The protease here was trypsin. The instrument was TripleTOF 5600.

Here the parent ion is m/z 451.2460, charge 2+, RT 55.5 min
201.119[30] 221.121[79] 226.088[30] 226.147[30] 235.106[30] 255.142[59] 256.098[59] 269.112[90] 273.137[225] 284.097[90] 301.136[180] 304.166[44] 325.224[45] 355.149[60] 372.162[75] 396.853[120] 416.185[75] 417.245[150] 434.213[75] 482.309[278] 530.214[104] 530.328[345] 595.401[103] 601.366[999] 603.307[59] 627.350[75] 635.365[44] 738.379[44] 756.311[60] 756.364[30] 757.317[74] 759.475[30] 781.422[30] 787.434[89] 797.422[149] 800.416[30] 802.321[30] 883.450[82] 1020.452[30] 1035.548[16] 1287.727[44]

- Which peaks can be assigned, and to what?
  y2 +ER (304.166), y3 +L (417.245), y4 +L (530.328), y5 +A (601.366), y6 +W (787.434), b3 +NWA (372.162), b2-17 (284.097), a2 (273.137)

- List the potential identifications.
  - NWALLER - confident, 99%

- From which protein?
  Spectrin, beta, non-erythrocytic 5 (A0A8C7TQQ7), residues 365 to 371 (shared; other genes: 3).

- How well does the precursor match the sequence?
  The theoretical m/z is 451.2482, which gives an error of -4.8 ppm.

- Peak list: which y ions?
  y2, y3, y4, y5 and y6.